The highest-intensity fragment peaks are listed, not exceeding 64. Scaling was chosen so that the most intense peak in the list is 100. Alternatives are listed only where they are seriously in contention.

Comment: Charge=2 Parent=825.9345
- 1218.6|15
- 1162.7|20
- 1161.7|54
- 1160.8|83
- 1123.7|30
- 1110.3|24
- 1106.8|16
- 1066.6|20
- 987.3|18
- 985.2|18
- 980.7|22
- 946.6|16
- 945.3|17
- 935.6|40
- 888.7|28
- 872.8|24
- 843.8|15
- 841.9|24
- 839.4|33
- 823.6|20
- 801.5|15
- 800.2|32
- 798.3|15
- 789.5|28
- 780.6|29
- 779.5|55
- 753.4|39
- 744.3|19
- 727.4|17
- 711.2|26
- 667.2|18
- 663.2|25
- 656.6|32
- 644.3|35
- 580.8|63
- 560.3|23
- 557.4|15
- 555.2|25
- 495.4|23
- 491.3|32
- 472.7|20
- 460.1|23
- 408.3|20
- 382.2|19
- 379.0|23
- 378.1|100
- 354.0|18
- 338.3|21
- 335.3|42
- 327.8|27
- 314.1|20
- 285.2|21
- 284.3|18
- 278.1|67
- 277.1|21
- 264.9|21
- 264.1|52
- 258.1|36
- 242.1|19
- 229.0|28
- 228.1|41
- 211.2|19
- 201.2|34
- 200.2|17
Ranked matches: {"[Carbamyl]-GYNLPQGVISQLYR": 0.85, "something unlisted": 0.15}
Precursor mass error: +1.1 ppm; Intensity explained: 31%; Bonds covered: 6 of 13; Precursor neutral mass: 1649.854 Da; Order not fixed by the main ion series: G1-Y2, P5-Q6, G7-V8, I9-L12, Y13-R14
Peak annotations: 264.1 is b2 | 338.3 is y2 | 378.1 is b3 | 379.0 is b3 13C | 491.3 is b4 | 560.3 is a5 | 580.8 is y10 2+ | 779.5 is y6 | 780.6 is y6 13C | 935.6 is y8 | 1160.8 is y10 | 1161.7 is y10 13C

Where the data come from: The sample was sourced from Methylorubrum extorquens PA1. Conditions of this sample: strain: PA1; material: bacterial cells. Cleaved with trypsin. Fragmentation: HCD; instrument: Orbitrap Fusion. Low-resolution MS/MS; allow 0.5 m/z on fragment masses.